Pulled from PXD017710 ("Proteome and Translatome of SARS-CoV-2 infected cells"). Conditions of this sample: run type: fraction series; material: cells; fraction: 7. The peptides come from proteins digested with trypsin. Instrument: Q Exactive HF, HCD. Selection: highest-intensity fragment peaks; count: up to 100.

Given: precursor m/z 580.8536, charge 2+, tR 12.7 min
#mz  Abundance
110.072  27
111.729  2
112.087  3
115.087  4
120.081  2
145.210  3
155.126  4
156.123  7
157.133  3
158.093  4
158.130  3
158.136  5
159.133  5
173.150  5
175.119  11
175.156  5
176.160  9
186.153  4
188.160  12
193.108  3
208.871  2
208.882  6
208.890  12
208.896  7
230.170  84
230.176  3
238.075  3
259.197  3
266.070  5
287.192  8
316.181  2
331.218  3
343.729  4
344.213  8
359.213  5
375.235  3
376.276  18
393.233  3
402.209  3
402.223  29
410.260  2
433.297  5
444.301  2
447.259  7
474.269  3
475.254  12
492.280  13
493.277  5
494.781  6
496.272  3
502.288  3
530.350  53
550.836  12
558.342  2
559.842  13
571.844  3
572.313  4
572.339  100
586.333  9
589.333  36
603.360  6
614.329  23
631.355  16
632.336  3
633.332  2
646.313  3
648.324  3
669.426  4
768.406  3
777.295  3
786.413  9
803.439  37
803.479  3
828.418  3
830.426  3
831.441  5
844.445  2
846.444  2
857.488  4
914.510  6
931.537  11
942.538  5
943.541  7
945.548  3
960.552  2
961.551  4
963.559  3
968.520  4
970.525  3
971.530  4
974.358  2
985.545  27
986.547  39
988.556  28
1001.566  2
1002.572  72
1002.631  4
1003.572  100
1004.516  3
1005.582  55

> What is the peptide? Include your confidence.
[TMT6plex]-GGMRPGK[TMT6plex]
Conf.: 0.95

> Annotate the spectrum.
{"112.087": "immonium R-NH3", "230.170": "whole tag", "259.197": "a1", "287.192": "b1", "316.181": "b4²⁺", "343.729": "y4²⁺", "344.213": "b2", "376.276": "y1", "433.297": "y2", "447.259": "a3", "475.254": "b3", "530.350": "y3", "571.844": "p-H2O²⁺", "572.339": "p-NH3²⁺", "603.360": "a4", "614.329": "b4-NH3", "631.355": "b4", "669.426": "y4-NH3", "768.406": "b6-NH3", "857.488": "y6-NH3"}

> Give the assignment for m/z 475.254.
m/z 475.254 is b3: the first 3 residues (GGM), charge 1+.